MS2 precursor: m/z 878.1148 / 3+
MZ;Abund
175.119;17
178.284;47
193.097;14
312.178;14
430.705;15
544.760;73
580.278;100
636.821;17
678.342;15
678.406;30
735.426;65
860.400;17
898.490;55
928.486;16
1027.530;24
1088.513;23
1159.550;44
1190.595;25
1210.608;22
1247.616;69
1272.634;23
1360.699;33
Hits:
1) IAGHHSQEIDAILGYEYGPVAVHR - 99%
Modified residues: none
Taxon: Escherichia coli
Matched peaks: 175.119 is y1+, 312.178 is y2+, 678.406 is y6+, 735.426 is y7+, 898.490 is y8+, 1027.530 is y9+, 1190.595 is y10+, 1247.616 is y11+, 1360.699 is y12+, 860.400 is b8+, 430.705 is b8++, 1088.513 is b10+, 544.760 is b10++, 1159.550 is b11+, 580.278 is b11++, 1272.634 is b12+, 636.821 is b12++

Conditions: Source species: Escherichia coli. Sample details: run type: fraction series; strain: K12; material: affinity pull-down eluate from cell lysate; genotype: SPA-tagged nusG; treatment: anti-FLAG pull-down, bait NusG; extract: sulfo-SDA crosslinked tryptic peptides, peptide size exclusion fraction; fraction: SEC fraction 07. The digesting enzyme was trypsin. Measurements were performed with Orbitrap Fusion Lumos as the instrument.